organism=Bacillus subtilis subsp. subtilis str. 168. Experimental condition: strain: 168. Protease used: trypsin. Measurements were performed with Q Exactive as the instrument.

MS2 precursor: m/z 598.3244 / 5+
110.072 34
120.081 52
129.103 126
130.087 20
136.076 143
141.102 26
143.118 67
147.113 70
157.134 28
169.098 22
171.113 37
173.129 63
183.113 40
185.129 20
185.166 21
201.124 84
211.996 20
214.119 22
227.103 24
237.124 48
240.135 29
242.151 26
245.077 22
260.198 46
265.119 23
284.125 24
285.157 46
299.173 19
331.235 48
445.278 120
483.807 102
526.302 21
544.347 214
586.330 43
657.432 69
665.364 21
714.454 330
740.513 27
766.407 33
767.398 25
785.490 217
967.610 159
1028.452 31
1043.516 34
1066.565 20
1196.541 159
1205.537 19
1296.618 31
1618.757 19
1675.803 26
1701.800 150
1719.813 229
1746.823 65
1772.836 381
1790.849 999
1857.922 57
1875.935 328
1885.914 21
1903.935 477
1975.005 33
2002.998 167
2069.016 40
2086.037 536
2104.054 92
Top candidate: KETNIPVFHDDQHGTAIVTVAGLVNALK
Match confidence: 0.99
PTMs: none; Elemental formula: C133H215N37O41; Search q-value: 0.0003; Source protein: Bifunctional malic/malolactic enzyme (ytsJ, O34962); Residues: 149-176; Species: Bacillus subtilis; Precursor neutral mass: 2986.586 Da
Assignments: 1790.85 -> b16+, 2086.04 -> b19-H2O+, 1903.94 -> b17+, 1772.84 -> b16-H2O+, 714.45 -> y7+, 1875.94 -> a17+, 1719.81 -> b15+, 785.49 -> y8+, 544.35 -> y5+, 2003.00 -> b18+, 1701.80 -> b15-H2O+, 129.10 -> y1-H2O+, 445.28 -> y4+, 2104.05 -> b19+, 201.12 -> internal VT, 147.11 -> y1+, 657.43 -> y6+, 143.12 -> internal VA-CO, 173.13 -> internal VT-CO, 120.08 -> imm F, 237.12 -> b4++, 331.24 -> y3+, 285.16 -> internal VNA, 260.20 -> y2+, 183.11 -> internal VT-H2O, 171.11 -> internal VA, 110.07 -> imm H, 1043.52 -> b19-H2O++, 1975.01 -> a18+, 1296.62 -> b11+, 240.14 -> b2-H2O+, 157.13 -> internal AI-CO, 242.15 -> internal AGL, 214.12 -> internal VN, 1885.91 -> b17-H2O+, 665.36 -> b6-H2O+, 185.13 -> internal AI, 130.09 -> y1-NH3+, 1066.57 -> b9+, 299.17 -> internal NAL, 1618.76 -> b14+